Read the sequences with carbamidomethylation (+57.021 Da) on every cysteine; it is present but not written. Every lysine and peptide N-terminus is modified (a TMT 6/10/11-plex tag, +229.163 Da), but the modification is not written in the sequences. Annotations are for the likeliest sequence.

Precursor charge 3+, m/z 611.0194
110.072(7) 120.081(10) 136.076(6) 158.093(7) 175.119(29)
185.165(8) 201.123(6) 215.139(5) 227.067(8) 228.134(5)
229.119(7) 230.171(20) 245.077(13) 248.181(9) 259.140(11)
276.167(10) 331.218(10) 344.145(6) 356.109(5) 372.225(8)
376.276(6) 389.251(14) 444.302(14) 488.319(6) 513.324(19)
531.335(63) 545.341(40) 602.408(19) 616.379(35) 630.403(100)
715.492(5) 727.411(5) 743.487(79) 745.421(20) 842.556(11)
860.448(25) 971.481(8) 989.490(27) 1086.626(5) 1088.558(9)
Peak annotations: 630.403: b_4 | 743.487: b_5 | 531.335: b_3 | 545.341: y_5 | 616.379: y_6 | 175.119: y_1 | 989.490: y_9 | 860.448: y_8 | 745.421: y_7 | 230.171: tag ion | 513.324: b_3-H2O | 602.408: a_4 | 444.302: b_2 | 389.251: y_3 | 245.077: internal ED | 259.140: y_2-NH3 | 842.556: b_6 | 276.167: y_2 | 331.218: b_1 | 1088.558: y_10 | 971.481: y_9-H2O | 227.067: internal ED-H2O | 372.225: y_3-NH3 | 158.093: y_1-NH3 | 229.119: internal VE | 201.123: internal LS | 344.145: internal VED | 488.319: y_4 | 215.139: internal LT | 727.411: y_7-H2O | 228.134: internal AGV | 1086.626: b_8 | 715.492: a_5
Peptide matches:
#1 TLSVLVEDEAGVLTR, probability 99%
Molecular formula: C77[13C]4H140N19[15N]O27; Theoretical neutral mass: 1830.0301 Da; Precursor error: +3.4 ppm; Matched intensity: 93%; Cleavages seen: 14 of 14; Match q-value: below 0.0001; Organism: Synechococcus elongatus; Measured neutral mass: 1830.036 Da; Residues whose order the peaks leave open: none

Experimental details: The material is from Synechococcus elongatus PCC 7942 = FACHB-805. The sample: strain: PCC 7942; method: TMT labelling, nanoLC-MS/MS Q Exactive HF-X, HCD DDA; mixed conditions: uninduced, 2 h induced, 4 h induced degron system (3 replicates each). Proteolytic enzyme: trypsin.